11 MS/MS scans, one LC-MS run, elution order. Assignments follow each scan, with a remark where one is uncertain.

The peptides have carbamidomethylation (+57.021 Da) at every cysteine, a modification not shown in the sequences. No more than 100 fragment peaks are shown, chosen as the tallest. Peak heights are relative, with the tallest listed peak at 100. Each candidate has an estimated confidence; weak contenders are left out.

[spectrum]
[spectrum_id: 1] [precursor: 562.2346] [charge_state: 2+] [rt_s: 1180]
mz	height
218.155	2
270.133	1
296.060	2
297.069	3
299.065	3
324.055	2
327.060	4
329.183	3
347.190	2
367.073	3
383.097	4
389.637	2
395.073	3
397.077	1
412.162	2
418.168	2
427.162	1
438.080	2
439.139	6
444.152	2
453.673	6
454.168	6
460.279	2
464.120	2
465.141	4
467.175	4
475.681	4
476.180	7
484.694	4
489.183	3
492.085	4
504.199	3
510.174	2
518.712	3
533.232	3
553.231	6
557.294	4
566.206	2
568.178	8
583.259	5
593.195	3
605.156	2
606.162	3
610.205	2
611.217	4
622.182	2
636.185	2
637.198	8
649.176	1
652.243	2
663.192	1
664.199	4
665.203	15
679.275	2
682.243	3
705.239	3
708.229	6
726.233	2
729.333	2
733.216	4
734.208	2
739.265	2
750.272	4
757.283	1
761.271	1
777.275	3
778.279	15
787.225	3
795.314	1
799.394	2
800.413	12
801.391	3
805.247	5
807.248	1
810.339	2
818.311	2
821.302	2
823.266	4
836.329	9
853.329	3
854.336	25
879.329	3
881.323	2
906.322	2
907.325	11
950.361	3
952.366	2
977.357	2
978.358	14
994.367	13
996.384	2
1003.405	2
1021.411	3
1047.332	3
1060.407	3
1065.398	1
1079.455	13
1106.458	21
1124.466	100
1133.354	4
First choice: GVNPENLEAK + an iron(III) ion in place of three protons (+52.911 Da) (site open) (toss-up, 40%)
Measured neutral mass: 1122.455 Da
Matched peaks: 329.18 y3-H2O, 347.19 y3, 418.17 y7-H2O++, 427.16 y7++, 460.28 y4, 475.68 y8-NH3++, 553.23 prec-H2O++, 557.29 y5-NH3, 664.20 b6, 777.28 b7, 853.33 y7, 906.32 b8, 977.36 b9

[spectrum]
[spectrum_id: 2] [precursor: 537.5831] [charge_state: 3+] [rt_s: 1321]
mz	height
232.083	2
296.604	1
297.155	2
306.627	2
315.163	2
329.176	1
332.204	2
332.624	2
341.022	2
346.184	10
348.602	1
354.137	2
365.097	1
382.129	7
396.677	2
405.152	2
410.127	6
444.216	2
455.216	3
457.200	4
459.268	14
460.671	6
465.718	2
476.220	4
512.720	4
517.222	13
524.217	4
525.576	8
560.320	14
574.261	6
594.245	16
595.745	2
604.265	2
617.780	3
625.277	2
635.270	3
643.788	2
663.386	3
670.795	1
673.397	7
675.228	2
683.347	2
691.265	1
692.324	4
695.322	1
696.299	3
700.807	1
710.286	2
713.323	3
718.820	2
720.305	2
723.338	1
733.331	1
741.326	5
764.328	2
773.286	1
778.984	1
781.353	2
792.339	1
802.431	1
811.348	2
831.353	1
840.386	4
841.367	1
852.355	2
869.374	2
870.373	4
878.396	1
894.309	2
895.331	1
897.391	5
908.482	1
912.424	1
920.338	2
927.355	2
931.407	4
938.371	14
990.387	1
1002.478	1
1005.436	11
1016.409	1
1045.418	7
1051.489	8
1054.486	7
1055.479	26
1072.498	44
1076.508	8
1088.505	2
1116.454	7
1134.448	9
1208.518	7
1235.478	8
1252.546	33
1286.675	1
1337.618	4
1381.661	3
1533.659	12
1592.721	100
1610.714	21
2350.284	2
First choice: ETKPADEELTLGNR plus a calcium ion in place of two protons (+37.947 Da), site not determined (very likely, 90%)
Measured neutral mass: 1609.727 Da
Matched peaks: 346.18 y3, 405.15 b7++, 459.27 y4, 460.67 b8-H2O++, 560.32 y5, 617.78 y11-H2O++, 673.40 y6, 718.82 b13++, 802.43 y7, 920.34 b8-H2O, 1134.45 b10-H2O, 1252.55 y11

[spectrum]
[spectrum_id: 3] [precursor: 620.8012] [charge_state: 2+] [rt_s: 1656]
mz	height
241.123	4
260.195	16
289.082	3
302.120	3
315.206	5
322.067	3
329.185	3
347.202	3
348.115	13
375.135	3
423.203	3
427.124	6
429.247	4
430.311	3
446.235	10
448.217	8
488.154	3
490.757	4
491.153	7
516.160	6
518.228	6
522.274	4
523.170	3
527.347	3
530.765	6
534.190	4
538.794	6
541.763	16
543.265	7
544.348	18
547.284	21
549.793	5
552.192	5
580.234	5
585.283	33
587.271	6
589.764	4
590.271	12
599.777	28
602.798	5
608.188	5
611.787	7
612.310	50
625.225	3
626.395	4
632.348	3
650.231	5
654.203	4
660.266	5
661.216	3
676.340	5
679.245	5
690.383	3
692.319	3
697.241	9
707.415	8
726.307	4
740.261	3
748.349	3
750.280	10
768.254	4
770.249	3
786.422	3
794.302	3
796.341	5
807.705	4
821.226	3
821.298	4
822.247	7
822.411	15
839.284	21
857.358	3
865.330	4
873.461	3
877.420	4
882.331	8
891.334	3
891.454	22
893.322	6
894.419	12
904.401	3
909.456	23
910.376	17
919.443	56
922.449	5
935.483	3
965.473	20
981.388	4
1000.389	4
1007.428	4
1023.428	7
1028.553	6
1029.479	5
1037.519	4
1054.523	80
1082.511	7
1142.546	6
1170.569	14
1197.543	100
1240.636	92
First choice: ADYSD(-h2o)YNAVIK (likely, 70%); or ADYS(-h2o)DYNAVIK (long shot, 15%)
Measured neutral mass: 1239.588 Da
Matched peaks, assuming the first: 260.20 y2, 375.14 D(-h2o)YN internal, 446.24 y8++, 534.19 b5, 544.35 y5, 585.28 y10++, 611.79 prec-H2O++, 679.25 b6-H2O, 690.38 y6-NH3, 697.24 b6, 707.42 y6, 786.42 y7-H2O, 873.46 y8-H2O, 882.33 b8, 891.45 y8, 981.39 b9, 1054.52 y9

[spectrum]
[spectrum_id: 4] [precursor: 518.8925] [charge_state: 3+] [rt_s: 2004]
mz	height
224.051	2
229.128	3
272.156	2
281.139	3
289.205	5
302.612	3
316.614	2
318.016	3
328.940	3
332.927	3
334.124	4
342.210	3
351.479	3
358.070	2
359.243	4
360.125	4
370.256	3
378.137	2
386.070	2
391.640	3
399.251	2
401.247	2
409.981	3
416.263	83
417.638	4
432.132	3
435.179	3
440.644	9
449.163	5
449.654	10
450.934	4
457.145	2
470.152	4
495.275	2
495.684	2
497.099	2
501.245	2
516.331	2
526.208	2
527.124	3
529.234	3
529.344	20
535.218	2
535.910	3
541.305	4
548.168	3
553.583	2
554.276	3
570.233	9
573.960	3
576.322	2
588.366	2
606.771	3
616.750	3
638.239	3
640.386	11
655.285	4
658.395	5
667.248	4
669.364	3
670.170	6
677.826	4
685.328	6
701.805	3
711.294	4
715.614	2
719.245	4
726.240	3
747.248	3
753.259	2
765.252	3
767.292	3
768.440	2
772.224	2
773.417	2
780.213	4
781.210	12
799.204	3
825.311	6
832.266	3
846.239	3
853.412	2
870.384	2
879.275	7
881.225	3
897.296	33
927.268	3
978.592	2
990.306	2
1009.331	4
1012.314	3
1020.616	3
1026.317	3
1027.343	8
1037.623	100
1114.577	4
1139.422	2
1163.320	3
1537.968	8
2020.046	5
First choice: not identified
Measured neutral mass: 1553.656 Da

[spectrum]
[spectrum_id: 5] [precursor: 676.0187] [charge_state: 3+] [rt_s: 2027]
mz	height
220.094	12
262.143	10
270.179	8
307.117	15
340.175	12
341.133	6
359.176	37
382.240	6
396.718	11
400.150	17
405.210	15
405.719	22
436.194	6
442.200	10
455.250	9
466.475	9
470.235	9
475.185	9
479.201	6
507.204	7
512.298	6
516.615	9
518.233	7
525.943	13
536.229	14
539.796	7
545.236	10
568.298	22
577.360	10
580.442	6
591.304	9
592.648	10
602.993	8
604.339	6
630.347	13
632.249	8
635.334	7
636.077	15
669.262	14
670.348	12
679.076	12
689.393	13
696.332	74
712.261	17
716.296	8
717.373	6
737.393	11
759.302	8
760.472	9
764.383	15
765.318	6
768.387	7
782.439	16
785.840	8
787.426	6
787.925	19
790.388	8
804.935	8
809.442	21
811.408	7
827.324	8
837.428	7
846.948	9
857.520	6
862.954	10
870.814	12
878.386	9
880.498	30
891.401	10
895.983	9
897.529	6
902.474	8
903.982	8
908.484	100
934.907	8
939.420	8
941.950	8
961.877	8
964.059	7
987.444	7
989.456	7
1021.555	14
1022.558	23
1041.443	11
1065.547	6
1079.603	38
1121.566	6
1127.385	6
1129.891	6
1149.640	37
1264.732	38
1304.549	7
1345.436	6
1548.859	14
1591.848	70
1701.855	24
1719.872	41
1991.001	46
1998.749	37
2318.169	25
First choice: RSN(deam)HVTIVLGAINNTQSNS (toss-up, 55%)
Measured neutral mass: 2025.034 Da
Matched peaks: 220.09 y2, 270.18 VLG internal, 405.21 b7++, 479.20 b4-NH3, 536.23 y5, 539.80 b10++, 670.35 prec-NH3+++, 696.33 b6, 737.39 b14-NH3++, 787.43 b15-H2O++, 787.93 b15-NH3++, 809.44 b7, 880.50 a8, 903.98 b17++, 908.48 b8, 987.44 y10-H2O, 1149.64 b11, 1591.85 b15

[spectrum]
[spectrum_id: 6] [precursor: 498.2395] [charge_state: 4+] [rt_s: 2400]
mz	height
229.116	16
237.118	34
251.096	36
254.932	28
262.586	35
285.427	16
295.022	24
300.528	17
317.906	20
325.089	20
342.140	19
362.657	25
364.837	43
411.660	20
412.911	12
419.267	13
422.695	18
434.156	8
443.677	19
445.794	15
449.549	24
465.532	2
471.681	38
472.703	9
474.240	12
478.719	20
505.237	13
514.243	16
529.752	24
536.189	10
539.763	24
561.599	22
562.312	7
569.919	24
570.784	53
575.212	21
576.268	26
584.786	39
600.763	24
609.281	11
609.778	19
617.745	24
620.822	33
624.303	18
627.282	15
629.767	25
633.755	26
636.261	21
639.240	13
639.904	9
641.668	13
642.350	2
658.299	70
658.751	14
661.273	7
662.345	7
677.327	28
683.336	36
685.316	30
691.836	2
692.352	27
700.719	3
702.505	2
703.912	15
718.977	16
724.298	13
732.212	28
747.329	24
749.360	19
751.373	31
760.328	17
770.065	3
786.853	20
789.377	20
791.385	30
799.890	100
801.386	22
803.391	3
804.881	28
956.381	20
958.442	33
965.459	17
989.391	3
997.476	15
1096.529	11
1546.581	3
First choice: unknown
Measured neutral mass: 1988.929 Da

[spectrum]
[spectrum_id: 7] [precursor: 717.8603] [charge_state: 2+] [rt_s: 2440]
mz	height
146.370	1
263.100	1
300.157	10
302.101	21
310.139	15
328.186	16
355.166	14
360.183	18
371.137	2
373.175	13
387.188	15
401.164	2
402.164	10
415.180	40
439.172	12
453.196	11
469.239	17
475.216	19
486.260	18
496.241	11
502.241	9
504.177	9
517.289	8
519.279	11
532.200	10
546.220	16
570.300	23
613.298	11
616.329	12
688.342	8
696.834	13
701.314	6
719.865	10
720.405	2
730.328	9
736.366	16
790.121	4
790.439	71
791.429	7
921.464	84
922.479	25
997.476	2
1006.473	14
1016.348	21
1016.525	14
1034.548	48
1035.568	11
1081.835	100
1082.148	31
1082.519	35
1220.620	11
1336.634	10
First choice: VDGELMASLGN(deam)SIK (toss-up, 60%)
Measured neutral mass: 1433.706 Da
Matched peaks: 300.16 GEL internal, 401.16 b4, 415.18 DGEL internal, 496.24 b5-H2O, 502.24 y5-NH3, 519.28 y5, 790.44 y8, 921.46 y9, 1016.53 y10-H2O, 1034.55 y10, 1220.62 y12

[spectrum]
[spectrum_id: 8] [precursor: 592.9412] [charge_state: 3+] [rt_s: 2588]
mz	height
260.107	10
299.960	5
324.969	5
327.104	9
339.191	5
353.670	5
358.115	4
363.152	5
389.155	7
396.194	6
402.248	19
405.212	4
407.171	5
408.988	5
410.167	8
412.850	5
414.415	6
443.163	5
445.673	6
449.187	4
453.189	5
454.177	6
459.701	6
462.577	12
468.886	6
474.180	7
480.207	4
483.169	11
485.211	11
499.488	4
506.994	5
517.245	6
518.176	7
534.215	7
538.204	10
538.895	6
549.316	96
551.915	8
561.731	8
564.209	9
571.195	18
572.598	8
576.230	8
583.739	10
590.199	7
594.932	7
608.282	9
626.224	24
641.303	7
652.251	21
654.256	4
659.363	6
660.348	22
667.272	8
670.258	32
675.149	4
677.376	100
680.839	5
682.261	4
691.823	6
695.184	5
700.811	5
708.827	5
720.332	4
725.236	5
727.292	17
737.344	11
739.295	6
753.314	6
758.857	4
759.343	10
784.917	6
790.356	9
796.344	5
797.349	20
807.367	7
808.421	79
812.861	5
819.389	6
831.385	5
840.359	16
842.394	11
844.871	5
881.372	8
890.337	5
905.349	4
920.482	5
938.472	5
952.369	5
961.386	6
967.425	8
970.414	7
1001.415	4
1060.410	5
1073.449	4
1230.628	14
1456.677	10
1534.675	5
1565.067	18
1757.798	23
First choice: TNTTEVGLEMQFLNR + an aluminium ion in place of three protons (+23.958 Da) (site open) (very likely, 90%)
Measured neutral mass: 1775.802 Da
Matched peaks: 260.11 MQ internal, 339.19 y5++, 396.19 y6-NH3++, 402.25 y3, 549.32 y4, 571.20 b5, 652.25 b6-H2O, 660.35 y5-NH3, 670.26 b6, 677.38 y5, 727.29 b7, 808.42 y6, 840.36 b8

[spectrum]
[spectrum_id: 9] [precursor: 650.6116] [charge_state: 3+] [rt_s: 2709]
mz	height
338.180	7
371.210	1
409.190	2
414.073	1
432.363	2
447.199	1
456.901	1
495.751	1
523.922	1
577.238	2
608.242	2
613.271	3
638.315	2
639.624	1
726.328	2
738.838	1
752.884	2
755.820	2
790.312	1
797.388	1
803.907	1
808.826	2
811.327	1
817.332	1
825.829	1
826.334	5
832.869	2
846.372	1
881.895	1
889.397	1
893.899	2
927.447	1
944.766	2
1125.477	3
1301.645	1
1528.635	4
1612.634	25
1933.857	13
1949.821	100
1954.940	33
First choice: WIAGFPEGQEAWSDYR with a potassium ion in place of a proton (+37.956 Da) (unlocalised) (long shot, 30%)
Measured neutral mass: 1948.813 Da
Matched peaks: 338.18 y2, 371.21 b3, 726.33 y5, 790.31 y13++, 817.33 y14-NH3++, 825.83 y14++, 1612.63 b14, 1949.82 prec

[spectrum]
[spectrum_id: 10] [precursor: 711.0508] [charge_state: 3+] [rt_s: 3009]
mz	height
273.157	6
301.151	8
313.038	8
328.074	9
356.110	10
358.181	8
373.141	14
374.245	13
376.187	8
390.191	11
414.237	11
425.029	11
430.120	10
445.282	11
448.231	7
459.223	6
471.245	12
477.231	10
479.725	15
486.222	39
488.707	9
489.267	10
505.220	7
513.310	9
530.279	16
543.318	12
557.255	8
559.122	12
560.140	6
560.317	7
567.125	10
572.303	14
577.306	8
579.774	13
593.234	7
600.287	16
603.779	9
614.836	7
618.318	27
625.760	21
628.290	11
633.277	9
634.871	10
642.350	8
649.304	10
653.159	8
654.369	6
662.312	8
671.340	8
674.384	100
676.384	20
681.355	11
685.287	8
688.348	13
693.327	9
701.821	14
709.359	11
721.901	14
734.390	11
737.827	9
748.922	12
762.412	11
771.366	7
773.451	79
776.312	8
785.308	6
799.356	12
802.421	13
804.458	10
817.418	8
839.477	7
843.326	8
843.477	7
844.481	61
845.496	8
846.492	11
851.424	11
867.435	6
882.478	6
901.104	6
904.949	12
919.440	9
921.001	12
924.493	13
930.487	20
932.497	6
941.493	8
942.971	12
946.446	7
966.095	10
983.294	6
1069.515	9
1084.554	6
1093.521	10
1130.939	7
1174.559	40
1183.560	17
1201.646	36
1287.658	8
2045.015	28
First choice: EVFEIALQN(deam)EIAVTQAINK (very likely, 95%)
Error: +4.6 ppm | Bond coverage: 12 of 18 | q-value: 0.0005 | Measured neutral mass: 2130.131 Da
Matched peaks: 301.15 TQA internal, 358.18 b3-H2O, 374.25 y3, 376.19 b3, 414.24 y8-NH3++, 445.28 y4, 486.22 LQN(deam)E internal, 505.22 b4, 618.32 b5, 671.34 b6-H2O, 674.38 y6, 721.90 y13++, 773.45 y7, 802.42 b7, 844.48 y8, 930.49 b8, 1174.56 b10, 1201.65 y11, 1287.66 b11

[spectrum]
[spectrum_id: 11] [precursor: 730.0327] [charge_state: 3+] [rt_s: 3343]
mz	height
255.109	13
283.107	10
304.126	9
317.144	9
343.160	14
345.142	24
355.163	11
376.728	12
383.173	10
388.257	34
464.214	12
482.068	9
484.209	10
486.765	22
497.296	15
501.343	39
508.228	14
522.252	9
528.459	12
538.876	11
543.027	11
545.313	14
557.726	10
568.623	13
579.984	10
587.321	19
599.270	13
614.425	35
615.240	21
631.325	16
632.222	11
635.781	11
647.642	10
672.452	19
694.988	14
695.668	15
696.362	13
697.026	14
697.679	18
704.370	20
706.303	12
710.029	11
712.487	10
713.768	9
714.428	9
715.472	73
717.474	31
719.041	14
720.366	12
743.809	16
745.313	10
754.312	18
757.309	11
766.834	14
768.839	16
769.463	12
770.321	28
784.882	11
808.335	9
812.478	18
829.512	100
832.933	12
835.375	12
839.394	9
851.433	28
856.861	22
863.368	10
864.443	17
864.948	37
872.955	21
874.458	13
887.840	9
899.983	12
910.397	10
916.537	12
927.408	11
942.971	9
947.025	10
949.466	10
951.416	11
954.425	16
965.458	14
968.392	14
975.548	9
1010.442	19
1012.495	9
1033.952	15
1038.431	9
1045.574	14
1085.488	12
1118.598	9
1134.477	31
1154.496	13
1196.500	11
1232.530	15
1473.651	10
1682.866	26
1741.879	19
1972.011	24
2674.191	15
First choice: TDGAVPEIFGANYNTLLAGIK + an aluminium ion in place of three protons (+23.958 Da) (site open) (very likely, 90%)
Measured neutral mass: 2187.076 Da
Matched peaks: 317.14 a4, 343.16 DGAV internal, 345.14 b4, 388.26 y4, 501.34 y5, 614.43 y6, 715.47 y7, 812.48 y8-NH3, 829.51 y8, 864.44 y16-NH3++, 872.96 y16++, 954.43 b9, 975.55 y9-NH3, 1196.50 b12, 1473.65 b14, 1972.01 y19

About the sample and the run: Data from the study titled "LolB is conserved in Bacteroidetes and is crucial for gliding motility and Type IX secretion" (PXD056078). The sample derives from Flavobacterium johnsoniae. Digestion of the proteins employed trypsin. MS/MS acquired on timsTOF Pro.